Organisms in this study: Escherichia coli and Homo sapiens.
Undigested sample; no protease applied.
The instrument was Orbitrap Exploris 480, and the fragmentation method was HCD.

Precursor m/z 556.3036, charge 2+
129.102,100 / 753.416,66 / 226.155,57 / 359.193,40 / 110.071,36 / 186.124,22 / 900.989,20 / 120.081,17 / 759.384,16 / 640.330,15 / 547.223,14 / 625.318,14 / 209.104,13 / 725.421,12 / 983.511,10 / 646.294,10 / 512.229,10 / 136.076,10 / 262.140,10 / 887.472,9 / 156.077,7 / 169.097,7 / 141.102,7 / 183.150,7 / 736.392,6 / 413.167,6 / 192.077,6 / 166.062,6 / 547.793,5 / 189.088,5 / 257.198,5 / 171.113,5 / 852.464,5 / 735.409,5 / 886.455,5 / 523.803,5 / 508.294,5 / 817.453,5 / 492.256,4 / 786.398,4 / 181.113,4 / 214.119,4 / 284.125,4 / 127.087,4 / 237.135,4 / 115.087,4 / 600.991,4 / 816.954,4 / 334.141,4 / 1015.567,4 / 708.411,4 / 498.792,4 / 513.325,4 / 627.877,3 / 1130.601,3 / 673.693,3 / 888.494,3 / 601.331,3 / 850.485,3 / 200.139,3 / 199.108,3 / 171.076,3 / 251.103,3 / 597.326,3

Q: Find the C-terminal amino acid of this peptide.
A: Aspartate [D].

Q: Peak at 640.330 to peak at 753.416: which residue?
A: gap=113.086; residue=leucine or isoleucine (L/I); residue mass=113.084

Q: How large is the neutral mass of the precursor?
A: 1110.593 Da. Working: subtract the proton mass 1.00728 from the m/z, then multiply by 2.

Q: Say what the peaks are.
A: {"226.155": "b2", "262.140": "y2", "284.125": "int. PGE", "359.193": "y3", "413.167": "int. PGEE", "492.256": "y9++", "547.793": "prec-NH3++", "625.318": "int. PGEEVI", "640.330": "b6", "725.421": "a7", "735.409": "b7-H2O", "736.392": "b7-NH3", "753.416": "b7", "886.455": "y8", "983.511": "y9"}

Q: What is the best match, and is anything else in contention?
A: KPGEEVIPKD (99%)